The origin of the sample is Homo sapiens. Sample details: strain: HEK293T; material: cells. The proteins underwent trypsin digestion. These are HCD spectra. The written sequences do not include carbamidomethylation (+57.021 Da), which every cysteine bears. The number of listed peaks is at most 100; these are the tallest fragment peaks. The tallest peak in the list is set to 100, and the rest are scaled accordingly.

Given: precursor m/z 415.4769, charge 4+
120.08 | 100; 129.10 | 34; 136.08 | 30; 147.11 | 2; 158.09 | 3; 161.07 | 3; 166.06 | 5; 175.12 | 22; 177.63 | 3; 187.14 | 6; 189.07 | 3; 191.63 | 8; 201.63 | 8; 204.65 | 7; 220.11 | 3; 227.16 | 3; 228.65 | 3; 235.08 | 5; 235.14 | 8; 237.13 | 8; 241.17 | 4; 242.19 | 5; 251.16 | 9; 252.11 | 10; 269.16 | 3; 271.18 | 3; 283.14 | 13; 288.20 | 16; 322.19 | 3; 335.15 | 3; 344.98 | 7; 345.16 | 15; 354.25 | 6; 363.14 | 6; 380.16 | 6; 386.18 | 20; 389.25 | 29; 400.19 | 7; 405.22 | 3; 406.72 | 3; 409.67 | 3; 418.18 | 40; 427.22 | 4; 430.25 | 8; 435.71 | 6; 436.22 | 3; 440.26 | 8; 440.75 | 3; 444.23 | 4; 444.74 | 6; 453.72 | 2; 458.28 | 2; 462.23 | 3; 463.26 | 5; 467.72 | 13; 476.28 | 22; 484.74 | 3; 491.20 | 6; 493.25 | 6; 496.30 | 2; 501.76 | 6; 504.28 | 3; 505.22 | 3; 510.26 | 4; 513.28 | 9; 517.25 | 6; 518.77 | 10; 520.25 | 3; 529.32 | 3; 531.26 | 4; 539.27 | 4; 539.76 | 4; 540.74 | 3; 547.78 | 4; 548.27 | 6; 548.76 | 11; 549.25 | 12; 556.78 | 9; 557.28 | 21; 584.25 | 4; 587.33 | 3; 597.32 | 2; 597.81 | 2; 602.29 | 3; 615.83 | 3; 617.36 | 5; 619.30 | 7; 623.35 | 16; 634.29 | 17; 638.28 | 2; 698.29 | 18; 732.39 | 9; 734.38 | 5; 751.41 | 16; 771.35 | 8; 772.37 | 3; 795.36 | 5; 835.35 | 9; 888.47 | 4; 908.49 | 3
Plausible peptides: {"LKGMVQNHQFSTLR": "confident"}
Modifications: none
Elemental formula: C72H119N23O20S
Monoisotopic mass: 1657.8722 Da
Precursor mass error: +3.8 ppm
Matched intensity: 38%
Bonds covered: 11 of 13
Stretches of unproven order: L1-K2, G3-M4
Peak assignments:
120.08: imm. F
158.09: y1-NH3+
175.12: y1+
242.19: b2+
271.18: y2-NH3+
288.20: y2+
389.25: y3+
430.25: b4+
436.22: y7-NH3++
444.74: y7++
458.28: y4-H2O+
476.28: y4+
493.25: y8-NH3++
501.76: y8++
510.26: b9-NH3++
518.77: b9++
529.32: b5+
556.78: y9-H2O++
557.28: y9-NH3++
623.35: y5+
734.38: y6-NH3+
751.41: y6+
888.47: y7+
908.49: b8+